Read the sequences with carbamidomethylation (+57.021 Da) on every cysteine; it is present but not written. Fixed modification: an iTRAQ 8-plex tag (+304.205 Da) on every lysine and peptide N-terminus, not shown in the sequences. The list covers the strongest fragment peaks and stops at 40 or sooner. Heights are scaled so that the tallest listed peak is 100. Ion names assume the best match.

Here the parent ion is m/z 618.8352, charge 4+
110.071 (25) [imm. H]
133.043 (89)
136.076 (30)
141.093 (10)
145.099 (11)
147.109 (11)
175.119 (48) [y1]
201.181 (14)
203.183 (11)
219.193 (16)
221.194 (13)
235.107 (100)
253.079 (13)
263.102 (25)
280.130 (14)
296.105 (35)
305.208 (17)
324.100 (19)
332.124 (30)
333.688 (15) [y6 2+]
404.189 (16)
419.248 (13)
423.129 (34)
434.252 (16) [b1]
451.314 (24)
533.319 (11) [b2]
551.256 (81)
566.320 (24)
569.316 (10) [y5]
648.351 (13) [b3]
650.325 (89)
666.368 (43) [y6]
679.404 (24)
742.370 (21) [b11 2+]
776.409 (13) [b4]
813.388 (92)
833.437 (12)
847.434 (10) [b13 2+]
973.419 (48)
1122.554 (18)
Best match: EVDQVIGDHEGPLLPSHLGR (probable, 90%)
Modified residues: only the fixed ones
Chemical formula: C101[13C]7H174N31[15N]O34
Calculated monoisotopic mass: 2471.3075 Da
Mass error: +1.7 ppm
Explained intensity: 20%
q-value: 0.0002
Measured neutral mass: 2471.312 Da
Order not shown by the fragments: V5-G11, P12-L13, S16-G19

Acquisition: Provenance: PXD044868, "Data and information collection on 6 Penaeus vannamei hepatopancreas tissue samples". Sample organism: Penaeus vannamei. Sample details: material: hepatopancreas; treatment: white spot syndrome virus infection; time: 12 h post infection. The enzyme used for digestion was trypsin. These spectra were measured on Q Exactive HF.